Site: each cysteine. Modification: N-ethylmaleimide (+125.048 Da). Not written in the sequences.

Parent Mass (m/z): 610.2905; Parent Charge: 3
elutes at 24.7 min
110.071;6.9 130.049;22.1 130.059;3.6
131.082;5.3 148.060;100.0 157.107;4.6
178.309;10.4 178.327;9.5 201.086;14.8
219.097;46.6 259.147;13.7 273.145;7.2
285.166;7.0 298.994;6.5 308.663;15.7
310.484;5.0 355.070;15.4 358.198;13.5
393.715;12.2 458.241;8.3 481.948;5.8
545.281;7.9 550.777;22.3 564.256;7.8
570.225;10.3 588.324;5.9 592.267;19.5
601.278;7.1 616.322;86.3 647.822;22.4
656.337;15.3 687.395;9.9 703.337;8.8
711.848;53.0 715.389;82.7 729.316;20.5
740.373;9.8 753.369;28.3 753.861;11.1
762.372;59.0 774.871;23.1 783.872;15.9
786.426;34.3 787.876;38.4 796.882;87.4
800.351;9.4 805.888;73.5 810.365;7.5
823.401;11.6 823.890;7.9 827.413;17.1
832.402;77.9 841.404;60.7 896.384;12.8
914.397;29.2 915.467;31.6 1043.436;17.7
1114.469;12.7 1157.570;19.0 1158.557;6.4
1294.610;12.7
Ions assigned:
- y1 +E, 148.060
- y2 +A, 219.097
- y7, 729.316
- y8 +A, 800.351
- y9 +N, 914.397
- y10 +E, 1043.436
- y11 +A, 1114.469
- b2 +RQ, 285.166
- b4 +PY, 545.281
- b4(2+), 273.145
- b5 +A, 616.322
- b5(2+), 308.663
- b6 +V, 715.389
- b6(2+), 358.198
- b7 +A, 786.426
- b7(2+), 393.715
- b8 +E, 915.467
- b8(2+), 458.241
- b10(2+) +NA, 550.777
- b11 +G, 1157.570
- b12(2+) +H, 647.822
- b13(2+) +Q, 711.848
- b14(2+) +T, 762.372
- b15(2+) +S, 805.888
- b16(2+) +A, 841.404
- y1-H2O, 130.049
- y2-H2O, 201.086
- y9-H2O, 896.384
- b13-NH3(2+), 703.337
- b14-H2O(2+), 753.369
- b14-NH3(2+), 753.861
- b15-H2O(2+), 796.882
- b16-H2O(2+), 832.402
- a5, 588.324
- a6, 687.395
- H immonium, 110.071
Call: RQPYAVAENAGHQTSAE, 0.99
Calculated monoisotopic mass: 1827.8500 Da
Mass error: -0.2 ppm
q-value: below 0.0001
Precursor neutral mass: 1827.850 Da
Peptide ends: one end was not made by the enzyme

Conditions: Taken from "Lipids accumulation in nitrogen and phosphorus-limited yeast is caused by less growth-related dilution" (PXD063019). The study covers Yarrowia lipolytica and Rhodotorula toruloides. The sample: strain: IFO0880; material: cells; method: label-free data-dependent acquisition, Orbitrap Fusion Lumos. Peptides were generated by digestion with trypsin. The spectra were recorded with HCD fragmentation.